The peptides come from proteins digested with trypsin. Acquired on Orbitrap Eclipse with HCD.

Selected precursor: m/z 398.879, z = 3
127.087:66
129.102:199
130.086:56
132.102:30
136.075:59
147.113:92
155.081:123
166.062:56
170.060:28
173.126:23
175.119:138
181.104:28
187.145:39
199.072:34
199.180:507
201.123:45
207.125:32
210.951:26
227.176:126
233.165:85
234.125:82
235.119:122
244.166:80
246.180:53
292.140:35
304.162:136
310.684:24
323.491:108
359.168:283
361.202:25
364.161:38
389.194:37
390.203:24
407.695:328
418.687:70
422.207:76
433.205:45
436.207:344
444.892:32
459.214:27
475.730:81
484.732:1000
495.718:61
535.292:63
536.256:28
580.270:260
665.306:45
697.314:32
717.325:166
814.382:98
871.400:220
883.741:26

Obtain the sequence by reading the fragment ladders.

Neutral precursor mass: 1193.615 Da, from m/z 398.879 at charge 3+.

y series, read from the C-terminus, beginning at water plus a proton (19.018):
y1 175.119: +156.101 = R
y2 304.162: +129.043 = E
y3 433.205: +129.043 = E
y4 580.270: +147.065 = F
y5 717.325: +137.055 = H
y6 814.382: +97.057 = P
y7 871.400: +57.018 = G
What remains between the final y ion and the whole peptide (MH+)? 323.22 = a gap of unknown composition

Combined: <323.22>GPHFEER. These steps give only the mass of each gap.

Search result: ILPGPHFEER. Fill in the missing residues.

- ILP: calculated 323.221, observed 323.22
The whole peptide comes to 1193.619 Da, against 1193.615 measured.

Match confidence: very high, 99%
What each peak is:
127.087  internal PG-CO
155.081  internal PG
175.119  y1+
199.180  a2+
207.125  internal PH-CO
227.176  b2+
235.119  internal PH
292.140  internal GPH
304.162  y2+
323.491  y8+++
359.168  y5++
389.194  internal PGPH
407.695  y6++
433.205  y3+
436.207  y7++
475.730  y8-H2O++
484.732  y8++
580.270  y4+
665.306  internal PGPHFE
717.325  y5+
814.382  y6+
871.400  y7+